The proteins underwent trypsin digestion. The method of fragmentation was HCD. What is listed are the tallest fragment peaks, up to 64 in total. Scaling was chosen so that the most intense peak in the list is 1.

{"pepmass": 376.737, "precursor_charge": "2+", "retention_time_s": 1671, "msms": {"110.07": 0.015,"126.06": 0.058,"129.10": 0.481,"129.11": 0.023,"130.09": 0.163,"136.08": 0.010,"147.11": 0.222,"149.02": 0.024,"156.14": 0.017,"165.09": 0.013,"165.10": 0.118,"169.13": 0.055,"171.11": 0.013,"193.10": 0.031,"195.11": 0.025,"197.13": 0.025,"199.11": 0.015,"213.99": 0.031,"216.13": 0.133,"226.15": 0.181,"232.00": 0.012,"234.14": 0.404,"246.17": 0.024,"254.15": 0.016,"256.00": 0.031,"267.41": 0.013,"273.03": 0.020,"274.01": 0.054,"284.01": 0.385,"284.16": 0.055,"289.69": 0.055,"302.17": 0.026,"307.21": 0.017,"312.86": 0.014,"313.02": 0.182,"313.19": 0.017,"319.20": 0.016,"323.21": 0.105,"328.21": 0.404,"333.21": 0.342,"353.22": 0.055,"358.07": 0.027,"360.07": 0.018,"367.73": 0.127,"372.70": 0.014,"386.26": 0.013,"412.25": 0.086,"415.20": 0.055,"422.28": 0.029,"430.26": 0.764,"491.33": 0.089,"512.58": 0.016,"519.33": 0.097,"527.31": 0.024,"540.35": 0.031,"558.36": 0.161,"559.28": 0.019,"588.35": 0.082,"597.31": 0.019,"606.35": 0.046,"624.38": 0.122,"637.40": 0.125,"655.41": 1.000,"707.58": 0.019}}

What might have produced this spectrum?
{"PPKPVSK": "99%"}

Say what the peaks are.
{"y1": 147.11, "y2": 234.14, "y3": 333.21, "y4": 430.26, "y5": 558.36, "y6": 655.41, "y6(2+)": 328.21, "b2": 195.11, "b3": 323.21, "b5": 519.33, "y1-H2O": 129.10, "y1-NH3": 130.09, "y2-H2O": 216.13, "y4-H2O": 412.25, "y5-H2O": 540.35, "y6-H2O": 637.40, "y6-H2O(2+)": 319.20, "b6-H2O": 588.35, "a5": 491.33, "p-H2O(2+)": 367.73, "internal PV-CO": 169.13, "internal PV": 197.13, "internal PK": 226.15, "internal PVS": 284.16, "internal PKPV": 422.28}

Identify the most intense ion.
The peak at m/z 655.41 is assigned to y6, which represents the last 6 residues (PKPVSK), charge 1+.

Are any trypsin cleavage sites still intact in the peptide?
No.

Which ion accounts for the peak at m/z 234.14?
m/z 234.14 is y2: the last 2 residues (SK), charge 1+.